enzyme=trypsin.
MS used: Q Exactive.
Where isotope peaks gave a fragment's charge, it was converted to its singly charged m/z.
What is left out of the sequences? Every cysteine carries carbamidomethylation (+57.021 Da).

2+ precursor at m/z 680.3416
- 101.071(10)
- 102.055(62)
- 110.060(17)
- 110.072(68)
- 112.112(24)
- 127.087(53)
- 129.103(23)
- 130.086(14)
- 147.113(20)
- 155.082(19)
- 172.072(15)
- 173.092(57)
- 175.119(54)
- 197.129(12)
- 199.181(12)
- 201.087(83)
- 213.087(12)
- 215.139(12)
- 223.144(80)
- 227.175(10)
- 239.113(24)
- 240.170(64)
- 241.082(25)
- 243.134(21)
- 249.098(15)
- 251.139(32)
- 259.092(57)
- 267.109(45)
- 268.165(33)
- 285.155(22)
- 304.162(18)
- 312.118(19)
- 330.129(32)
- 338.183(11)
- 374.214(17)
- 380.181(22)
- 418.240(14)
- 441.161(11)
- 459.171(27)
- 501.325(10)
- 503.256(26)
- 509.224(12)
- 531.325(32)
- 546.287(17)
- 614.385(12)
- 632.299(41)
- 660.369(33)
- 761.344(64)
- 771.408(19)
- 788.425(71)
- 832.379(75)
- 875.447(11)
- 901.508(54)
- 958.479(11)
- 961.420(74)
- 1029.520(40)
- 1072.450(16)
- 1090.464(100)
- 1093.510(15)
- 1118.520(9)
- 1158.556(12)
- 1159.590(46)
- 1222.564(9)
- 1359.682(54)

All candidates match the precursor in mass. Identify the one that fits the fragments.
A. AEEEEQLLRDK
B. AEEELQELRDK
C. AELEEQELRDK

Final answer: B, AEEELQELRDK. Totals of matched b and y ions: 8 for A, 10 for B and 7 for C.

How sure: firm
Ion assignments:
147.113,y(1)
418.240,y(3)
531.325,y(4)
660.369,y(5)
788.425,y(6)
901.508,y(7)
1159.590,y(9)
201.087,b(2)
330.129,b(3)
459.171,b(4)
129.103,y(1)-H2O
130.086,y(1)-NH3
312.118,b(3)-H2O
441.161,b(4)-H2O
173.092,a(2)
101.071,immonium Q
102.055,immonium E